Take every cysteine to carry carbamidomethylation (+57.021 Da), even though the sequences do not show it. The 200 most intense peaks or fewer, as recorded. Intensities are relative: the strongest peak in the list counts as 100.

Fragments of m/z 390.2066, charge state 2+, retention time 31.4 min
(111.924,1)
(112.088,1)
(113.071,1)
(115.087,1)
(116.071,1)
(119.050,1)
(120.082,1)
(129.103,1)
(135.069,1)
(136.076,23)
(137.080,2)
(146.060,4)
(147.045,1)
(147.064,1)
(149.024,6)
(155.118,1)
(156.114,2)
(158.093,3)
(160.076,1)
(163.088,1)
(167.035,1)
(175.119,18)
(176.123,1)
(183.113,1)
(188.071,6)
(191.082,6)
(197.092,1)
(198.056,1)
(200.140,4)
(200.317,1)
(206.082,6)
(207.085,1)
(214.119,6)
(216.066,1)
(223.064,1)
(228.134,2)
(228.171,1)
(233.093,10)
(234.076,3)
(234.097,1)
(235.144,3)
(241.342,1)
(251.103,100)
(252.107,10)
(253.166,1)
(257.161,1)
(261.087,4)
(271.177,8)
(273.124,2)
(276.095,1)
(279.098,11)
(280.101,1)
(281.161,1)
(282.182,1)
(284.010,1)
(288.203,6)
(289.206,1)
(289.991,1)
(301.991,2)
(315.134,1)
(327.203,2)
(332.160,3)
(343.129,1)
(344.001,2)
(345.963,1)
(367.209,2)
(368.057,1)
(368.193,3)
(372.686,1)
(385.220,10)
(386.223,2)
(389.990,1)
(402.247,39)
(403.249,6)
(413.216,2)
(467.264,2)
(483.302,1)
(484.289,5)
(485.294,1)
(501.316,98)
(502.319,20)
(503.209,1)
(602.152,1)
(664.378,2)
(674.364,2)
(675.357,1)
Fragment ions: 175.119 = y1 +R, 288.203 = y2 +L, 402.247 = y3 +N, 501.316 = y4 +V, 664.378 = y5 +Y, 279.098 = b2 +DY, 158.093 = y1-17, 271.177 = y2-17, 385.220 = y3-17, 483.302 = y4-18, 484.289 = y4-17, 261.087 = b2-18, 251.103 = a2, 200.140 = int. NL-28, 214.119 = int. VN, 228.134 = int. NL, 327.203 = int. VNL, 112.088 = immonium R-17, 136.076 = immonium Y, 137.080 = immonium Y+i, 176.123 = y1+i, 252.107 = a2+i, 280.101 = b2+i, 289.206 = y2+i, 386.223 = y3-17+i, 403.249 = y3+i, 485.294 = y4-17+i, 502.319 = y4+i
Match: DYVNLR (confident)
Elemental formula: C34H54N10O11
Mass error: +1.7 ppm
Explained intensity: 82%
Measured neutral mass: 778.399 Da
Stretches of unproven order: none

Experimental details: The origin of the sample is Homo sapiens. Protein cleavage by trypsin. Fragmentation was done with HCD.